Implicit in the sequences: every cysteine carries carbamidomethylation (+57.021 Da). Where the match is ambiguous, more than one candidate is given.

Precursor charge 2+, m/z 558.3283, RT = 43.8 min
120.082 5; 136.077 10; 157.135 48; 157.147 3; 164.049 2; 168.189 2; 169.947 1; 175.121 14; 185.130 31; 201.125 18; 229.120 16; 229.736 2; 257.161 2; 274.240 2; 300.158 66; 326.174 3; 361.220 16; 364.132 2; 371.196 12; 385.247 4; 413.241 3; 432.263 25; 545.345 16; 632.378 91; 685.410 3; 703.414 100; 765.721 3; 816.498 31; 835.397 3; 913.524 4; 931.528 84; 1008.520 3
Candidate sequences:
1. ALDLASLASVR 99%
Molecular formula: C48H86N14O16; Share of listed intensity explained: 92%; Bonds covered: 8 of 10; From protein: Dehydrogenase/reductase SDR family member 13 (DHRS13, Q6UX07); Protein positions: 93-103; Observed mass: 1114.642 Da; Order taken from the database: A1-L2, S9-V10
Marked peaks:
a2: 157.14
y1: 175.12
b2: 185.13
int SL: 201.13
int LD: 229.12
y2-NH3: 257.16
b3: 300.16
y3: 361.22
a4: 385.25
b4: 413.24
y4: 432.26
y5: 545.35
y6: 632.38
y7-H2O: 685.41
y7: 703.41
y8: 816.50
y9-H2O: 913.52
y9: 931.53

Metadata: The sample was obtained from Homo sapiens. Fragmented by HCD.